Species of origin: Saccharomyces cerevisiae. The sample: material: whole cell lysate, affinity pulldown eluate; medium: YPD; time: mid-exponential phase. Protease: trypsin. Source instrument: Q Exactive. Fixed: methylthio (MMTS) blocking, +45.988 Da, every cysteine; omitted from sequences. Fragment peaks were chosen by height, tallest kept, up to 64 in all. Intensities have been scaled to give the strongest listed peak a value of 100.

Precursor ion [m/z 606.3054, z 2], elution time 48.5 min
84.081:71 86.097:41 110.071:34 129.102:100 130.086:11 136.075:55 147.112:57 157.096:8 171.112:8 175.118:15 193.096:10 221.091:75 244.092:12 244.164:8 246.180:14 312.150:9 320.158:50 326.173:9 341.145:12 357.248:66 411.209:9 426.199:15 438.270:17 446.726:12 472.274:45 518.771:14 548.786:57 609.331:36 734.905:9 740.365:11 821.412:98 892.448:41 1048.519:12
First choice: YGVAPDHPEVK 0.99
Mods: none
Calculated monoisotopic mass: 1210.5982 Da
Error: -1.6 ppm
Explained intensity: 71%
Bonds covered: 7 of 10
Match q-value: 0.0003
Protein match: Probable NADPH:adrenodoxin oxidoreductase, mitochondrial (ARH1, P48360)
Position in protein: 59-69
Neutral mass: 1210.596 Da
Labelled peaks:
84.081 71 imm(K-NH3)
86.097 41 ?
110.071 34 imm(H)
129.102 100 y1-H2O
130.086 11 y1-NH3
136.075 55 imm(Y)
147.112 57 y1
157.096 8 int. GV
171.112 8 int. VA
175.118 15 ?
193.096 10 a2
221.091 75 b2
244.092 12 ?
244.164 8 ?
246.180 14 y2
312.150 9 ?
320.158 50 b3
326.173 9 ?
341.145 12 ?
357.248 66 ?
411.209 9 y7++
426.199 15 ?
438.270 17 ?
446.726 12 y8++
472.274 45 y4
518.771 14 ?
548.786 57 ?
609.331 36 y5
734.905 9 ?
740.365 11 ?
821.412 98 y7
892.448 41 y8
1048.519 12 ?